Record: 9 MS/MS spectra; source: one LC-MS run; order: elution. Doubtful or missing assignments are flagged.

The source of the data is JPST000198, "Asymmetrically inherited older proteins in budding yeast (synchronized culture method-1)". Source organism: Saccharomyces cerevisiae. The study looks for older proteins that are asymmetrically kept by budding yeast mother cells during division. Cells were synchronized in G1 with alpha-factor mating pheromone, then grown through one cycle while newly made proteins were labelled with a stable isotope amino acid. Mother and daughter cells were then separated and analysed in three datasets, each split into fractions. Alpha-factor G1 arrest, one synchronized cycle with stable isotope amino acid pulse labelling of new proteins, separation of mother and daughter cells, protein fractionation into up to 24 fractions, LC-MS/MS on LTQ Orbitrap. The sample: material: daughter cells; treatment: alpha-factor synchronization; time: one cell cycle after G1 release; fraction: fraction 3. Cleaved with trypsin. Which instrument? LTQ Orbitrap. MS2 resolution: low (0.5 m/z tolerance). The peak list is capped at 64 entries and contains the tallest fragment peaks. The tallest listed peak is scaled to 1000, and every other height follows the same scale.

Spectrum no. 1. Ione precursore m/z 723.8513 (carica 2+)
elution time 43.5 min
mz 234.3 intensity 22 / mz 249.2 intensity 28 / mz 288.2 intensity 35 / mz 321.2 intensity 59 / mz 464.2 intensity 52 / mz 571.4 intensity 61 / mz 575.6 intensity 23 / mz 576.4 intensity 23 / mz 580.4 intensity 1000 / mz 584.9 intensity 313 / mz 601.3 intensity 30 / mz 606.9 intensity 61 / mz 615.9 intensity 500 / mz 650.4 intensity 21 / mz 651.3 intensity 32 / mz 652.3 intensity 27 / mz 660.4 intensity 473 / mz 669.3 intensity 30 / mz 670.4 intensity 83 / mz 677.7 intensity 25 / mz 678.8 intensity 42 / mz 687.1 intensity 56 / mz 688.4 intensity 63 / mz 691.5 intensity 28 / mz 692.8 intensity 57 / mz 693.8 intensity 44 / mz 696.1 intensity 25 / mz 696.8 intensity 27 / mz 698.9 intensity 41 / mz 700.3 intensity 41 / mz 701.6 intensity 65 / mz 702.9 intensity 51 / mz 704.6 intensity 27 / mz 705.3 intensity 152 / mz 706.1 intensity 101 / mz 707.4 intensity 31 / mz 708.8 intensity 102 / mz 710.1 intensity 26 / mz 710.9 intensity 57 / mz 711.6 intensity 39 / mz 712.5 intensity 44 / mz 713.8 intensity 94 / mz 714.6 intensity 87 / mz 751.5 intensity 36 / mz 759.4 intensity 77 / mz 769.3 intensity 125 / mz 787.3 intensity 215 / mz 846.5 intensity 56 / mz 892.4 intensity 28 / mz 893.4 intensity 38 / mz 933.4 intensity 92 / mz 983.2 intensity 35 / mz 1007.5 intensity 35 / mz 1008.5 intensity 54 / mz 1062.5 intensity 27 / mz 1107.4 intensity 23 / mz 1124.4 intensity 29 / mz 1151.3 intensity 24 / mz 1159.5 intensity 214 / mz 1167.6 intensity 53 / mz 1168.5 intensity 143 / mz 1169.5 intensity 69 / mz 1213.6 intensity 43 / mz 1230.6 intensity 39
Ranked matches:
1. SEAPESSVPVTESK: firm
PTMs: none
Chemical formula: C60H99N15O26
Peaks accounted for: 234.3 (y2), 464.2 (y4), 660.4 (y6), 846.5 (y8), 933.4 (y9), 1062.5 (y10), 1159.5 (y11), 580.4 (y11++), 1230.6 (y12), 615.9 (y12++), 288.2 (b3), 601.3 (b6), 688.4 (b7), 787.3 (b8), 670.4 (b7-H2O), 769.3 (b8-H2O)

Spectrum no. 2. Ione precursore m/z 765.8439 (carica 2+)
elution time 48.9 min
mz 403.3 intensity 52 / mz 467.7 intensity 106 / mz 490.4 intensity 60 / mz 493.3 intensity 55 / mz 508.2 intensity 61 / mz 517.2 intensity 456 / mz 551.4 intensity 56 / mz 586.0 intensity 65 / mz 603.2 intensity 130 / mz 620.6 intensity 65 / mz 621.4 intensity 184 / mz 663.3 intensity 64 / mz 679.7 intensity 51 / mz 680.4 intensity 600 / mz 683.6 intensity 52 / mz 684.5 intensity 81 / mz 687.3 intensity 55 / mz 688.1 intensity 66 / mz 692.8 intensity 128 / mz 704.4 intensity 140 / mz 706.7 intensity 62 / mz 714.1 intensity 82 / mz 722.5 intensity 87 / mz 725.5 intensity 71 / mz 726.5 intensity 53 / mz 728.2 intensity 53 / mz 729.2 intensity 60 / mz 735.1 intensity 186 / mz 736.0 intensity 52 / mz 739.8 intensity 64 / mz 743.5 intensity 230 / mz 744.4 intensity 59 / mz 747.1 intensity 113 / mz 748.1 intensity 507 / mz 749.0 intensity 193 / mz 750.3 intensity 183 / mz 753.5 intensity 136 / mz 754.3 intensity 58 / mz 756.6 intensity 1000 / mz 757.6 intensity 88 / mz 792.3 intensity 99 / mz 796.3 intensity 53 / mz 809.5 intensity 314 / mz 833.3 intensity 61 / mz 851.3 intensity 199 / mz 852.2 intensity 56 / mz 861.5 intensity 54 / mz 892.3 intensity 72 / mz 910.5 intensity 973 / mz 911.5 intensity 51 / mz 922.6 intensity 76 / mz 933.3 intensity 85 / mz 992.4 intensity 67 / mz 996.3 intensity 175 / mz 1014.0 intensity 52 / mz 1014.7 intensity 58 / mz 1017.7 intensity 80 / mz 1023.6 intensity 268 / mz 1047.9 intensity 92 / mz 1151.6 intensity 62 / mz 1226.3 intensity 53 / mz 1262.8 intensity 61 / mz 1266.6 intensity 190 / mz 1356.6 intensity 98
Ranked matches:
1. YTDQITEYNNNR: firm
PTMs: none
Chemical formula: C64H95N19O25
Peaks accounted for: 403.3 (y3), 517.2 (y4), 680.4 (y5), 809.5 (y6), 910.5 (y7), 1023.6 (y8), 1151.6 (y9), 1266.6 (y10), 684.5 (y11++), 508.2 (b4), 621.4 (b5), 722.5 (b6), 1356.6 (b11), 663.3 (y5-NH3), 490.4 (b4-H2O), 704.4 (b6-H2O), 756.6 (p-H2O++), 911.5 (y7 isotope)

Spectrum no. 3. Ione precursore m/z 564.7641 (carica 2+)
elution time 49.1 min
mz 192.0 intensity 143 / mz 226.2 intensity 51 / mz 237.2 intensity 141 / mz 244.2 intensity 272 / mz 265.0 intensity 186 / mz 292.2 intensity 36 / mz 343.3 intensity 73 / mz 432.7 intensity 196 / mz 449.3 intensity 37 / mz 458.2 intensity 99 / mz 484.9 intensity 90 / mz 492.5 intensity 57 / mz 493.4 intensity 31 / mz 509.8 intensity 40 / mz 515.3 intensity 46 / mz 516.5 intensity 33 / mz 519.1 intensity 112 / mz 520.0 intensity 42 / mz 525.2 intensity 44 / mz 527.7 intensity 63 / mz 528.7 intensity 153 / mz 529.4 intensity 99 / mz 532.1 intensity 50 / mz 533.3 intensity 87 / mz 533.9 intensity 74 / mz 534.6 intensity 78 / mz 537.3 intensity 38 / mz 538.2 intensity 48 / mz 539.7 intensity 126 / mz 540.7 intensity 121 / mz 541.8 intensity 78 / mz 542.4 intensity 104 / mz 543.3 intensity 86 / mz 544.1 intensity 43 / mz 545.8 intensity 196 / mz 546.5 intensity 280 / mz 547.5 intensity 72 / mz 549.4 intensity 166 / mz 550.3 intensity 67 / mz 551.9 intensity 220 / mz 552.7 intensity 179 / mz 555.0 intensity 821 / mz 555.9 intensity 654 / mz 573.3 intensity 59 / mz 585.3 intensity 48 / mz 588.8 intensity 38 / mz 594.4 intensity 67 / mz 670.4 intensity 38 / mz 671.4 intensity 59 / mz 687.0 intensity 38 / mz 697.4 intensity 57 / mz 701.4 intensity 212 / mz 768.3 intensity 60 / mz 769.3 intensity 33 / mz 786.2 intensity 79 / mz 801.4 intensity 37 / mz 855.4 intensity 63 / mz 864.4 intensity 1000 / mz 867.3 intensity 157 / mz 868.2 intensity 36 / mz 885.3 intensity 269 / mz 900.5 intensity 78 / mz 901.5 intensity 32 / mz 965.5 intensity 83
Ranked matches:
1. YTYQDDVPK: firm
PTMs: none
Chemical formula: C51H73N11O18
Peaks accounted for: 244.2 (y2), 343.3 (y3), 458.2 (y4), 573.3 (y5), 701.4 (y6), 864.4 (y7), 432.7 (y7++), 965.5 (y8), 265.0 (b2), 671.4 (b5), 786.2 (b6), 885.3 (b7), 226.2 (y2-H2O), 538.2 (b4-H2O), 768.3 (b6-H2O), 867.3 (b7-H2O)

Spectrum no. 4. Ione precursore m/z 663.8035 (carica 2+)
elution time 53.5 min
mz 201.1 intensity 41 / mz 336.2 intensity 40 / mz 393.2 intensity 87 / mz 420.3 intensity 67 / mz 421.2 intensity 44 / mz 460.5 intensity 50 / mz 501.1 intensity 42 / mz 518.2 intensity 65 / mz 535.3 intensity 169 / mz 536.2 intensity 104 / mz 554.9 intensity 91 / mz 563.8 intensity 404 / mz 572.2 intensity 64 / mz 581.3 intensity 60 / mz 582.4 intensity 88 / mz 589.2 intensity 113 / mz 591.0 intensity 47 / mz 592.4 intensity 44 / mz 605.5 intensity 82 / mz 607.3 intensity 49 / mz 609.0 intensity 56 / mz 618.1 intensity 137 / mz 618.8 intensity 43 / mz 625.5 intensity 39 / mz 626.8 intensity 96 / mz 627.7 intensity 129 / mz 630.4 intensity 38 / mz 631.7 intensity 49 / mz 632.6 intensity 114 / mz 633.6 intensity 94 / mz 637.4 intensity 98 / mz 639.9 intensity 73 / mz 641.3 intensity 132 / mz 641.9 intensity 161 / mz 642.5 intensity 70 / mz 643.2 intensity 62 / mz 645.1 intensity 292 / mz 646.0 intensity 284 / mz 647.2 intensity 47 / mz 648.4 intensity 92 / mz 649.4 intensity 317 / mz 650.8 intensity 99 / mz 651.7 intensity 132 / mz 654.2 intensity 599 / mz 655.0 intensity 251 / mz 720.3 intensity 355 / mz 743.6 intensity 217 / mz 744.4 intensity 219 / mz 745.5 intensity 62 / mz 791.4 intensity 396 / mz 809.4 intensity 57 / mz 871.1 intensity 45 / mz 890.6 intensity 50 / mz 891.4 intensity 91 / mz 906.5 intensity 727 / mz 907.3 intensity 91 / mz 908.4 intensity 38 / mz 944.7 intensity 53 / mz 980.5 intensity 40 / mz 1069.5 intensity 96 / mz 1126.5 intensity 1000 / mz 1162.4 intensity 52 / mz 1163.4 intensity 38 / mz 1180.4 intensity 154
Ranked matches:
1. SIGYDAANDC(+57.02)IK: firm
PTMs: carbamidomethylation on C10
Chemical formula: C55H87N15O21S
Peaks accounted for: 420.3 (y3), 535.3 (y4), 649.4 (y5), 720.3 (y6), 791.4 (y7), 906.5 (y8), 1069.5 (y9), 1126.5 (y10), 563.8 (y10++), 201.1 (b2), 421.2 (b4), 607.3 (b6), 1180.4 (b11), 554.9 (y10-H2O++), 589.2 (b6-H2O), 393.2 (a4)

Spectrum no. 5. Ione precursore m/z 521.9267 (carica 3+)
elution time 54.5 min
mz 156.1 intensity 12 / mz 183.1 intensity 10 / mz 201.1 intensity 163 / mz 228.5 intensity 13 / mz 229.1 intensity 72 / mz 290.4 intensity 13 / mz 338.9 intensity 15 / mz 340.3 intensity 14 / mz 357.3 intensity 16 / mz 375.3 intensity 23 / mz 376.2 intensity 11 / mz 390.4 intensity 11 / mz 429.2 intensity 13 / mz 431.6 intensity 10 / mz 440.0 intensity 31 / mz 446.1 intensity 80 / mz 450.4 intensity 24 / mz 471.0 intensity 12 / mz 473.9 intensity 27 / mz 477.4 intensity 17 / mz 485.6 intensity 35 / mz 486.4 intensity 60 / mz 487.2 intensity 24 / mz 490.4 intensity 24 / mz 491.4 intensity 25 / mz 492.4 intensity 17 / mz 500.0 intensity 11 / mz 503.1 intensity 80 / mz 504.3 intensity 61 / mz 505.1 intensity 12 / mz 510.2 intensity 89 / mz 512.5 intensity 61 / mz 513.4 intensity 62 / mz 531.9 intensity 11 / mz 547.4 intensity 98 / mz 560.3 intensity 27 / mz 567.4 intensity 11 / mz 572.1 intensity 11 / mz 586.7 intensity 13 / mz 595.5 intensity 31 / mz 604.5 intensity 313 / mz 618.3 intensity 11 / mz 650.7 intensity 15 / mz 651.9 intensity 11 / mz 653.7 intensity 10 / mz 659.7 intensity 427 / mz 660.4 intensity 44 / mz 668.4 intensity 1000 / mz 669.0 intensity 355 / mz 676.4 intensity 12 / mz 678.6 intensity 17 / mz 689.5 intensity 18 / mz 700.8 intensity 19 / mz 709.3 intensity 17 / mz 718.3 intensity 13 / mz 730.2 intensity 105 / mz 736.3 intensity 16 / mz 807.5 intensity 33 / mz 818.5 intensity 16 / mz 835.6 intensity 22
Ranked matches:
1. DIQNFKEENALDK: firm
PTMs: none
Chemical formula: C67H106N18O25
Peaks accounted for: 375.3 (y3), 560.3 (y5), 473.9 (y8++), 547.4 (y9++), 604.5 (y10++), 668.4 (y11++), 229.1 (b2), 201.1 (a2), 446.1 (y4 or y11+++)

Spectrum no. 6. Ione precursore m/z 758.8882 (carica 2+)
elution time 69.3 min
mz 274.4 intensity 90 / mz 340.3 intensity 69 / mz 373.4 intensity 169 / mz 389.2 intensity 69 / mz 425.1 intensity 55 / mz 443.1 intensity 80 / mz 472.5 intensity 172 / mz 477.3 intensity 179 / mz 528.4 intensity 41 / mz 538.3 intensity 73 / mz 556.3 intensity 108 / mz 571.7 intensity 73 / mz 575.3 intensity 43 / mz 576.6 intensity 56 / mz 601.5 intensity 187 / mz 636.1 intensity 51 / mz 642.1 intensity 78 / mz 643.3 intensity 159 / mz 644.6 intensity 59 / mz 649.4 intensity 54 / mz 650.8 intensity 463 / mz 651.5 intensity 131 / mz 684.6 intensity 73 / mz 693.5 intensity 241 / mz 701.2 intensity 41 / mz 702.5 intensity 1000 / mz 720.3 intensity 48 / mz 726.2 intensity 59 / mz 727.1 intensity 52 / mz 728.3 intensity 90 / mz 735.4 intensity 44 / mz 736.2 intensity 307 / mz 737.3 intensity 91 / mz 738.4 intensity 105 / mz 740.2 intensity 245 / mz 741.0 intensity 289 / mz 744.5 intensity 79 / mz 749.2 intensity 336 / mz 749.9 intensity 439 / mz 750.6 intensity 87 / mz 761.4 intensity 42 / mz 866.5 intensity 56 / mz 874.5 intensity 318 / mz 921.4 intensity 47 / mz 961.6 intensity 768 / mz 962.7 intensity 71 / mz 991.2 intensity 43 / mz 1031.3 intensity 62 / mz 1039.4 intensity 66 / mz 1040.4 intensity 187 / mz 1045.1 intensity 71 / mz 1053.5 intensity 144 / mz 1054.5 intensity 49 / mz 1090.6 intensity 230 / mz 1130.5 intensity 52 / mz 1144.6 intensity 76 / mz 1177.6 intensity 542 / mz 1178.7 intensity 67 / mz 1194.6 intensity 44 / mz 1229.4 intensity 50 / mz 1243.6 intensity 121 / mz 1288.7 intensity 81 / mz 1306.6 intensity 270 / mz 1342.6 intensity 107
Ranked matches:
1. LPESESLC(+57.02)EVVVR: firm
PTMs: carbamidomethylation on C8
Chemical formula: C64H109N17O23S
Peaks accounted for: 274.4 (y2), 373.4 (y3), 472.5 (y4), 601.5 (y5), 761.4 (y6), 874.5 (y7), 961.6 (y8), 1090.6 (y9), 1177.6 (y10), 1306.6 (y11), 702.5 (y12++), 340.3 (b3), 556.3 (b5), 643.3 (b6), 1144.6 (b10), 1243.6 (b11), 1342.6 (b12), 744.5 (y6-NH3), 1288.7 (y11-H2O), 693.5 (y12-H2O++), 538.3 (b5-H2O), 738.4 (b7-H2O), 528.4 (a5), 749.9 (p-H2O++), 962.7 (y8 isotope), 1178.7 (y10 isotope)

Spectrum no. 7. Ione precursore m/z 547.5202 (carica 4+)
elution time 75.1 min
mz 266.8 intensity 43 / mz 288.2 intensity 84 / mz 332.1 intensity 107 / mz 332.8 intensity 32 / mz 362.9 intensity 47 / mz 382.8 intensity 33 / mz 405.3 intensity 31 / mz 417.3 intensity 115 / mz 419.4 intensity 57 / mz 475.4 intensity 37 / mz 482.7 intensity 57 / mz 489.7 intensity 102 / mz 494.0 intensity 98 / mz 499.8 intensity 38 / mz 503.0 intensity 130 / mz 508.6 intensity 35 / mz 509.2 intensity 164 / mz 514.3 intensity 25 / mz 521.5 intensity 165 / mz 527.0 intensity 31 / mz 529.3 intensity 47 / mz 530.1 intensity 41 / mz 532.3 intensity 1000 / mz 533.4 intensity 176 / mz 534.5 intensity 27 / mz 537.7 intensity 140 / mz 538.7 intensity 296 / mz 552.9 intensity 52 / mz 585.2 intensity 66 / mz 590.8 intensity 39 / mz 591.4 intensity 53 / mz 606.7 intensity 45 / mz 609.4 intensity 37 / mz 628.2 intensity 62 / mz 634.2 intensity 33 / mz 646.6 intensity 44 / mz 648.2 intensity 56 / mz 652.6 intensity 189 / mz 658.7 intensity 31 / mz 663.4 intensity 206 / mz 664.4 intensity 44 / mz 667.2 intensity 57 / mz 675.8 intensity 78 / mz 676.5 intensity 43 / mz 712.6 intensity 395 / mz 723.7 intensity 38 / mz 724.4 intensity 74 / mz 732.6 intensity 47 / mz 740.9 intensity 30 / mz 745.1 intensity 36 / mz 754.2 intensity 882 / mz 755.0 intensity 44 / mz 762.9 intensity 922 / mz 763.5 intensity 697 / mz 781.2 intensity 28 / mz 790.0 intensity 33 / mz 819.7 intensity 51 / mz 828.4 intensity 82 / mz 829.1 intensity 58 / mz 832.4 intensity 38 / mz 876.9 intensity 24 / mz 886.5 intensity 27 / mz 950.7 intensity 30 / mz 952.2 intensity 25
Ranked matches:
1. TIHSGLDIDKVDETMDEIR: firm
PTMs: none
Chemical formula: C91H151N25O35S
Peaks accounted for: 288.2 (y2), 417.3 (y3), 532.3 (y4), 663.4 (y5), 332.1 (y5++), 790.0 (y13++), 609.4 (b6), 724.4 (b7), 712.6 (b13++), 762.9 (b14++), 509.2 (b14+++), 828.4 (b15++), 514.3 (y4-H2O), 754.2 (b14-H2O++), 533.4 (y4 isotope), 664.4 (y5 isotope)

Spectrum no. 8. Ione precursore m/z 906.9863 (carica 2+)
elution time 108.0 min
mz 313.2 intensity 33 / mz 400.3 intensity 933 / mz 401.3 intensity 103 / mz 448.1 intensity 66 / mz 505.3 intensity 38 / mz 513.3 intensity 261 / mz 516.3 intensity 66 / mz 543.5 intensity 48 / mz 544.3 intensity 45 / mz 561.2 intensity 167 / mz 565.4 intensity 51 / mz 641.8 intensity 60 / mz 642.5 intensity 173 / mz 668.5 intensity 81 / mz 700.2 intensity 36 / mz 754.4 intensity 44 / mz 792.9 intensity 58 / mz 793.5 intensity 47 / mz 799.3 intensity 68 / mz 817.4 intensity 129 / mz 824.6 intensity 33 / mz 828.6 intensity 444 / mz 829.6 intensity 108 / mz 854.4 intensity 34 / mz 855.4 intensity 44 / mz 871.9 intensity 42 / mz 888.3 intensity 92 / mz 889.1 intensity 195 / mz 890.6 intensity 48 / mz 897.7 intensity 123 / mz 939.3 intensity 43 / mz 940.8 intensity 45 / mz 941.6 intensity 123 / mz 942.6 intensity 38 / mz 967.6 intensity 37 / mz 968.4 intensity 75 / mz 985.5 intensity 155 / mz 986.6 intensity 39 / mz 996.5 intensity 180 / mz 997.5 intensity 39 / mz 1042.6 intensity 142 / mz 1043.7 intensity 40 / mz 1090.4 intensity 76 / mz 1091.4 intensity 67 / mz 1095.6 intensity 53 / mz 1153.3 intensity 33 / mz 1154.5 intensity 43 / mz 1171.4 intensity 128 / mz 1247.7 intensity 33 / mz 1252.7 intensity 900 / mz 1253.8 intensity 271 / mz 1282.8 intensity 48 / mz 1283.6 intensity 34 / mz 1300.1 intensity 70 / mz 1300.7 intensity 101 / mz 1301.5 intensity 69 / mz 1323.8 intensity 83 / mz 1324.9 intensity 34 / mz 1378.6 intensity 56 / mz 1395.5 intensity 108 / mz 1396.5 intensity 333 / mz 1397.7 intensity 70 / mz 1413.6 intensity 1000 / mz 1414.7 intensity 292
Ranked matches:
1. LDFNAPLTLWEIPQR: firm
PTMs: none
Chemical formula: C85H129N21O23
Peaks accounted for: 400.3 (y3), 513.3 (y4), 642.5 (y5), 828.6 (y6), 941.6 (y7), 1042.6 (y8), 1252.7 (y10), 1323.8 (y11), 561.2 (b5), 985.5 (b9), 1300.7 (b11), 1413.6 (b12), 754.4 (b7-NH3), 854.4 (b8-H2O), 855.4 (b8-NH3), 967.6 (b9-H2O), 1154.5 (b10-NH3), 1282.8 (b11-H2O), 401.3 (y3 isotope), 829.6 (y6 isotope), 942.6 (y7 isotope), 986.6 (b9 isotope), 1043.7 (y8 isotope), 1253.8 (y10 isotope), 1301.5 (b11 isotope), 1324.9 (y11 isotope), 1414.7 (b12 isotope)

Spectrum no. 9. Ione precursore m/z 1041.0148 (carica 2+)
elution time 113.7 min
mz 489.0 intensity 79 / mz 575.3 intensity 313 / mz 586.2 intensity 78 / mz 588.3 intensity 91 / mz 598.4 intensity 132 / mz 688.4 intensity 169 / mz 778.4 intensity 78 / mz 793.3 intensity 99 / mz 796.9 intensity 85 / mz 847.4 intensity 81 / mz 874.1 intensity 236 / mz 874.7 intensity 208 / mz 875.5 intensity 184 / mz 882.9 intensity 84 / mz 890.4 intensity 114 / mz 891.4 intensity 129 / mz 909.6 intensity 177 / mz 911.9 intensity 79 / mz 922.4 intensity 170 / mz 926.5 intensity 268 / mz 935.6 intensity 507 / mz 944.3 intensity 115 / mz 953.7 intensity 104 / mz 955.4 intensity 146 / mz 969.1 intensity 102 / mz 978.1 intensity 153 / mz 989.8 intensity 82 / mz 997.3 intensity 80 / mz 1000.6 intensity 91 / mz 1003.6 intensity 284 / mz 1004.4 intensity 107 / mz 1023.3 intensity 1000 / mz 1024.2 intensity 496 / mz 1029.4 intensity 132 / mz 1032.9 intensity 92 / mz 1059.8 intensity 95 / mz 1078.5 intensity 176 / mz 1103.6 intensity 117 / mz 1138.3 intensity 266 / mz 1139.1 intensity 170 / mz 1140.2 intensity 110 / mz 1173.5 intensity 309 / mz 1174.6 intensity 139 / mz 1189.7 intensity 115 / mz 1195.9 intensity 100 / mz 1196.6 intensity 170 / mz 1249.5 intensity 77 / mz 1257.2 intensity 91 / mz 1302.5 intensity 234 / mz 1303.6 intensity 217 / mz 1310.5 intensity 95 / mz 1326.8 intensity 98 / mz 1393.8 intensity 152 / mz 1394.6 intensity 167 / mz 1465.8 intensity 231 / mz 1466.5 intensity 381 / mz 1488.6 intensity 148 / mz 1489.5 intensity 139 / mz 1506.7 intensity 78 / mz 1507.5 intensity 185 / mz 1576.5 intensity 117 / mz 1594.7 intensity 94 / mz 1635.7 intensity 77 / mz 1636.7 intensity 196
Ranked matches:
1. TYYAEQTSDMLYELLLK: tentative
Peaks accounted for: 778.4 (y6), 891.4 (y7), 944.3 (b8), 1466.5 (b12), 598.4 (y5-NH3), 1635.7 (y14-H2O), 926.5 (b8-H2O), 1173.5 (b10-NH3), 1174.6 (b10-NH3 isotope)